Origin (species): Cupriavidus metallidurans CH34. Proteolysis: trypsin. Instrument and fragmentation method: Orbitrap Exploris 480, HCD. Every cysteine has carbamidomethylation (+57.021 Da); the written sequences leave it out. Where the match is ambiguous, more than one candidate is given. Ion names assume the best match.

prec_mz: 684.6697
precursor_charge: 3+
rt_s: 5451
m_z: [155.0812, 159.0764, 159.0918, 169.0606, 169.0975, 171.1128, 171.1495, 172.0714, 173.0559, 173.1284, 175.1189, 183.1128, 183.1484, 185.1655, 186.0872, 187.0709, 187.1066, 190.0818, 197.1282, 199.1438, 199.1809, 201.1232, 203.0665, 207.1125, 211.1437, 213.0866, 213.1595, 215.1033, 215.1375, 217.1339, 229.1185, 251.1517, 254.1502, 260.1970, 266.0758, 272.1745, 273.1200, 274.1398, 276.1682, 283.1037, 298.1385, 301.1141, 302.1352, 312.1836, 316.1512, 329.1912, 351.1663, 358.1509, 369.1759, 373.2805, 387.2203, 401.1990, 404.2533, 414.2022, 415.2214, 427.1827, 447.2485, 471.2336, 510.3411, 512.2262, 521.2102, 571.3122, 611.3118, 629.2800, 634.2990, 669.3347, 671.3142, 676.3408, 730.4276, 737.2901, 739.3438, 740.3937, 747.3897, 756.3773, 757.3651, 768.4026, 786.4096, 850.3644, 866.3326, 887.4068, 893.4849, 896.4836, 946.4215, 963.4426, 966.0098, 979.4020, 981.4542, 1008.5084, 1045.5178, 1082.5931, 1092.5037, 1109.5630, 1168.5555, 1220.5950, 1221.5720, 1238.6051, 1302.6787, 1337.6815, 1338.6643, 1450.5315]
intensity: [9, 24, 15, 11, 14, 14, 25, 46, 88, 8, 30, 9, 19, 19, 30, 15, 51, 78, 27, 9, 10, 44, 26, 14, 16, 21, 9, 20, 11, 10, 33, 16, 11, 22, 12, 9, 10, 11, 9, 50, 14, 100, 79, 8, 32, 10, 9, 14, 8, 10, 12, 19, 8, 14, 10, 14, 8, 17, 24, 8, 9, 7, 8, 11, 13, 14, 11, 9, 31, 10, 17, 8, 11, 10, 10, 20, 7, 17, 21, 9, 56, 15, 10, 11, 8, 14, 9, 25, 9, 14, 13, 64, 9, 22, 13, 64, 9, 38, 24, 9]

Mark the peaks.
260.20 y2, 373.28 y3, 510.34 y4, 730.43 y6, 893.48 y7, 447.25 y7++, 1008.51 y8, 1109.56 y9, 1238.61 y10, 1337.68 y11, 669.33 y11++, 173.06 b2, 301.11 b3, 414.20 b4, 1220.60 y10-H2O, 1221.57 y10-NH3, 283.10 b3-H2O, 273.12 a3, 298.14 int. ISD-H2O, 302.14 int. SDV, 316.15 int. ISD, 358.15 int. GYH, 415.22 int. ISDV, 471.23 int. GYHI

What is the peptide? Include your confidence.
DGQISDVVETDYGYHIIK
Assignment confidence: confident, 99%
Runners-up: none found

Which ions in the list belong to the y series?
y2, y3, y4, y6, y7, y8, y9, y10 and y11.

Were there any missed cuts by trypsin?
None present.